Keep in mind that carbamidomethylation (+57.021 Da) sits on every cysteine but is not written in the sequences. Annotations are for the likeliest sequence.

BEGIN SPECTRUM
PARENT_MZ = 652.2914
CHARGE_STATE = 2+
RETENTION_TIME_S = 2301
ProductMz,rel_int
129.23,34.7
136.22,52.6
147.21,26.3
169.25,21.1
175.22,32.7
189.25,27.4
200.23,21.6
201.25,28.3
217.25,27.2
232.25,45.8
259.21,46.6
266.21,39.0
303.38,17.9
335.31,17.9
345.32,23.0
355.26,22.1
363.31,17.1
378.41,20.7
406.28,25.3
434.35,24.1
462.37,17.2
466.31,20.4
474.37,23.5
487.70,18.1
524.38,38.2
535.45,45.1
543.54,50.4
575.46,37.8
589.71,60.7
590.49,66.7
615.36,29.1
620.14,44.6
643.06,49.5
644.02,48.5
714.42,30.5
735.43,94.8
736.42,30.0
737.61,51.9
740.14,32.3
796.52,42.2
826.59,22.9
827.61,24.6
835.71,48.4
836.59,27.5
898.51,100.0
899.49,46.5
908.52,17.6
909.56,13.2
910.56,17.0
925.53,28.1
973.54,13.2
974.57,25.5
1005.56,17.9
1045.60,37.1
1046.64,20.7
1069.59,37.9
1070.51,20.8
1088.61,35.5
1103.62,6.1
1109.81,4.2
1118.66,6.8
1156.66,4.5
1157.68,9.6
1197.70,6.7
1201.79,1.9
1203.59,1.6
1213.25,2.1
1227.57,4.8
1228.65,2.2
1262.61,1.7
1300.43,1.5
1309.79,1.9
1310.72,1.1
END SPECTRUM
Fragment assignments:
- 175.22: y1
- 232.25: y2
- 345.32: y3
- 474.37: y4
- 575.46: y5
- 735.43: y6
- 898.51: y7
- 1045.60: y8
- 259.21: b3
- 406.28: b4
- 643.06: parent-H2O²⁺
- 136.22: Y immonium
- 736.42: y6 13C
- 899.49: y7 13C
- 1046.64: y8 13C
Sequence: SGNFYCTELGR
Chance of being right: 0.99
Mods: only the fixed ones
Molecular formula: C55H82N16O19S
Theoretical neutral mass: 1302.5663 Da
Cleavages seen: 8 of 10
Order not shown by the fragments: S1-N3

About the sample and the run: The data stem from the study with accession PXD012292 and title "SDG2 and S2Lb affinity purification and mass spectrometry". Derived from Arabidopsis thaliana. Experimental condition: material: seedlings; time: 10 days old. The digest was prepared with trypsin. Instrument used: Orbitrap Fusion. Expect fragment mass errors of up to 0.5 m/z.